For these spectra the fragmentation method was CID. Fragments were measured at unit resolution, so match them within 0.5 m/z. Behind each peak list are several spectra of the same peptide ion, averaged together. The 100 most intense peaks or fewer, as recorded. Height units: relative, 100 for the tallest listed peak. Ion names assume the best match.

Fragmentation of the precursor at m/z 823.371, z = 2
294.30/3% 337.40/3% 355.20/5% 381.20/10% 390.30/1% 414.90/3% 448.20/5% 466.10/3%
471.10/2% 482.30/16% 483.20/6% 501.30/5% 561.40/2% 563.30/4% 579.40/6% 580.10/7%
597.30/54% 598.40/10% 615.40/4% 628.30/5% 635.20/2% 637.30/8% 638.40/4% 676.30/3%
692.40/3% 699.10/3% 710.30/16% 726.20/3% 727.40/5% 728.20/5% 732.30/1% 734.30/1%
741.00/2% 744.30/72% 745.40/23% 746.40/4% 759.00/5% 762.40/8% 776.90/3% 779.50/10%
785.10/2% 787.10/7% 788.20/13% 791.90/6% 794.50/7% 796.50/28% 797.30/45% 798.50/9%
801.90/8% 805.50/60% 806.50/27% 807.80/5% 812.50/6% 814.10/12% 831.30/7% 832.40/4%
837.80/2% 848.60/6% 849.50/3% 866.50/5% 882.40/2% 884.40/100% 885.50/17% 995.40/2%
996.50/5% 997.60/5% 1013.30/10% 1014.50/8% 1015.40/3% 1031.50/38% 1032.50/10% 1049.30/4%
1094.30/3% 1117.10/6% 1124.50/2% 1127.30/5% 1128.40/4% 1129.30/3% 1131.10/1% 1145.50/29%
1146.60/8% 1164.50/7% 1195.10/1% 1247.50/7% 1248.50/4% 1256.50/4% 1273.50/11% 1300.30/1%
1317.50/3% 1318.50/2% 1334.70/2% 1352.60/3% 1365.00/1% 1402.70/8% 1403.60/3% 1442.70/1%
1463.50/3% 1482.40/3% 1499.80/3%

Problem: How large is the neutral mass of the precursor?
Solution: Subtract 1.00728 from the m/z and multiply the result by 2: 1644.727 Da.

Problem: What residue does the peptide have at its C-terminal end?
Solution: K, lysine.

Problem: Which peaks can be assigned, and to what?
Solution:
ion	m/z
y2 +FK	294.30
y3 +S	381.20
y4 +T	482.30
y5 +D	597.30
y6 +L	710.30
y7 +S	797.30
y8 +S	884.40
y9 +F	1031.50
y10 +N	1145.50
y11 +Q	1273.50
y11 2+	637.30
y12 +E	1402.70
b4	501.30
b5 +N	615.40
b6 +F	762.40
b9 +SSL	1049.30
b10 +D	1164.50
b12 +TS	1352.60
y6-H2O	692.40
y7-H2O	779.50
y8-H2O	866.50
y11-NH3	1256.50
b3-H2O	355.20
b6-H2O	744.30
b7-H2O	831.30
b11-H2O	1247.50
p-H2O 2+	814.10
y5 isotope	598.40
y8 isotope	885.50
y12 isotope	1403.60

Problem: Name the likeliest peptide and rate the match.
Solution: ENEQNFSSLDTSFK (99%)

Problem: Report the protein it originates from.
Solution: Sporulation-specific protein 15 (spo15, Q10411), residues 599 to 612.

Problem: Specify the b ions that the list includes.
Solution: b4, b5, b6, b9, b10 and b12.

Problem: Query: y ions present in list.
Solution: y2, y3, y4, y5, y6, y7, y8, y9, y10, y11 and y12.